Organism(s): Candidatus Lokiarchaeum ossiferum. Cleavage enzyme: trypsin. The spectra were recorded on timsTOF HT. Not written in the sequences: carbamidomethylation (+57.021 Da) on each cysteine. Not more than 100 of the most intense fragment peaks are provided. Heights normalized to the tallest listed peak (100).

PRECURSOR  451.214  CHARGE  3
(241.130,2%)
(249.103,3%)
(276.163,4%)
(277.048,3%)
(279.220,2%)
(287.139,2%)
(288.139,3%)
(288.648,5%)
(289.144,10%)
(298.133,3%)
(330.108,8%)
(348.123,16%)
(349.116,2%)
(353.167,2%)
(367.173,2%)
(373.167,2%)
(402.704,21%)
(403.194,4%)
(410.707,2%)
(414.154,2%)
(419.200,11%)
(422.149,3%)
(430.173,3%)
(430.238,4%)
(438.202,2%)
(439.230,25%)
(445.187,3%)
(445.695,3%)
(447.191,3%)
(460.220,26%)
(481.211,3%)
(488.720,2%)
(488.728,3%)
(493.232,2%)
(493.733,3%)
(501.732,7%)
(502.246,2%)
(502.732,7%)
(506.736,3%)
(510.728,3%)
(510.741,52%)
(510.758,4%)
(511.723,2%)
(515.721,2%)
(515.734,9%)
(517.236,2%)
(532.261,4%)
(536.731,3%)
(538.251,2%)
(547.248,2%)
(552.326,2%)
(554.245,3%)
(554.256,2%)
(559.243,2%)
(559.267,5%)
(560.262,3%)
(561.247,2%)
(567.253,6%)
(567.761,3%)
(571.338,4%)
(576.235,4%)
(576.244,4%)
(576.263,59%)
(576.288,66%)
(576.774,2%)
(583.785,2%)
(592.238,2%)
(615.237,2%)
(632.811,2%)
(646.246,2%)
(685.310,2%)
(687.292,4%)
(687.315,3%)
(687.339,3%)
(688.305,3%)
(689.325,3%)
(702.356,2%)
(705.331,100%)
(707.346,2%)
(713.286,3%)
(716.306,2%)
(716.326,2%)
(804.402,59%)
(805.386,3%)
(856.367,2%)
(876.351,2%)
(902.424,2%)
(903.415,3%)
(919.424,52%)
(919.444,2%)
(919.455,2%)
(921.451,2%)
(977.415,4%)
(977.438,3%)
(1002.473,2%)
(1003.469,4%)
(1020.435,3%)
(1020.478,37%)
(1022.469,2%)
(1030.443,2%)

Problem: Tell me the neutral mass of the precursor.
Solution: Take the m/z, subtract 1.00728, multiply what remains by 3, and you get 1350.620 Da.

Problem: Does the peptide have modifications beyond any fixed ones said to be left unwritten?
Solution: No, nothing to report.

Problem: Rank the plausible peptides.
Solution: {"SIMTDVEHYTR": 0.99}

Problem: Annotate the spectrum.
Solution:
- y2, 276.163
- y4^2+, 288.648
- internal MTD, 348.123
- y5^2+, 353.167
- y6^2+, 402.704
- internal EHY, 430.173
- y3, 439.230
- internal MTDV, 447.191
- y7^2+, 460.220
- y8-18^2+, 501.732
- y8^2+, 510.741
- y4-17, 559.267
- y9-18^2+, 567.253
- y9^2+, 576.263
- y4, 576.288
- y10^2+, 632.811
- y5-18, 687.315
- y5-17, 688.305
- y5, 705.331
- y6, 804.402
- y7, 919.424
- y8-18, 1002.473
- y8, 1020.478

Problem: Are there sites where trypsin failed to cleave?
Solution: No site was missed.

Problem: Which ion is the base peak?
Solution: That peak, m/z 705.331, is y5: the last 5 residues (EHYTR), charge 1+.

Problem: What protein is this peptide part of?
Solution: Actin, cytoplasmic 2 (NEF87_003313, A0ABY6HUK8), residues 43 to 53.